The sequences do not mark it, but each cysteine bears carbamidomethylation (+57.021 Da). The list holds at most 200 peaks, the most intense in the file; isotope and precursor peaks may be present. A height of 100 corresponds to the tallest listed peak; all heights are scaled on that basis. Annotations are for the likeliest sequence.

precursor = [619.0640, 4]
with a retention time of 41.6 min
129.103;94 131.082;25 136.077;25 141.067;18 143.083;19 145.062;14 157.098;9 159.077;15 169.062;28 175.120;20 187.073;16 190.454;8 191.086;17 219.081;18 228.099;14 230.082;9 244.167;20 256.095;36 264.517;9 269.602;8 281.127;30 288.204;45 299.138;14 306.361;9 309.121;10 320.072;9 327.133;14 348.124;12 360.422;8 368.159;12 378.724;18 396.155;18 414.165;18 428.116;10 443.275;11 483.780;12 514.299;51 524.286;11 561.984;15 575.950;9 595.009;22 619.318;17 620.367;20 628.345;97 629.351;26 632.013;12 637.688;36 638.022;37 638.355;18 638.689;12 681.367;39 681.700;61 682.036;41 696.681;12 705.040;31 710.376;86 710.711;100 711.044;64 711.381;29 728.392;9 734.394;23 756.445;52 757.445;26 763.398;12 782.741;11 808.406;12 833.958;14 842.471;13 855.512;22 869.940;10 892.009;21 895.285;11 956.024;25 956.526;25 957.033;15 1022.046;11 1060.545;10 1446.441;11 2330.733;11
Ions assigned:
int(GS): 145.062
a2: 159.077
b2-H2O: 169.062
y1: 175.120
b2: 187.073
int(SM-CO): 191.086
int(SM): 219.081
b3-H2O: 256.095
y2: 288.204
b4-H2O: 327.133
int(SME): 348.124
y6++: 378.724
b5-H2O: 414.165
y8-NH3++: 483.780
y4: 514.299
y5: 628.345
y5 iso1: 629.351
y16+++: 637.688
y16+++ iso1: 638.022
y16+++ iso2: 638.355
y16+++ iso3: 638.689
y17+++: 681.367
y17+++ iso1: 681.700
y17+++ iso2: 682.036
y18+++: 710.376
y18+++ iso1: 710.711
y18+++ iso2: 711.044
y18+++ iso3: 711.381
y6: 756.445
y6 iso1: 757.445
y7: 855.512
y16++: 956.024
y16++ iso1: 956.526
y16++ iso2: 957.033
Putative peptide: EGSASMEVLRTEAEQVKNPELR (90%)
PTMs: none
Molecular formula: C102H173N31O38S
Calculated monoisotopic mass: 2472.2279 Da
Error: -0.4 ppm
Precursor neutral mass: 2472.227 Da
Order not shown by the fragments: E1-G2, S3-A4, E7-Q15, P19-E20

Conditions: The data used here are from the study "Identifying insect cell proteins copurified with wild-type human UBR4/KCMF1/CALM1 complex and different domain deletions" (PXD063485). Material from Trichoplusia ni was analysed. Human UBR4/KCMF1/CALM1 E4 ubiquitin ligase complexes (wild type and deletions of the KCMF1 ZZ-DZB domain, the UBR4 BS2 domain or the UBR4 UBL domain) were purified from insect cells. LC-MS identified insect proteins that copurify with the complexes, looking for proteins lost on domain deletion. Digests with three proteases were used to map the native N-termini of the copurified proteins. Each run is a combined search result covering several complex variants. Conditions of this sample: strain: High Five cells; material: purified recombinant human UBR4/KCMF1/CALM1 complex with copurified insect proteins; extract: HisTrap affinity and size-exclusion purification. The protease here was trypsin. These are HCD spectra acquired on Orbitrap Exploris 480.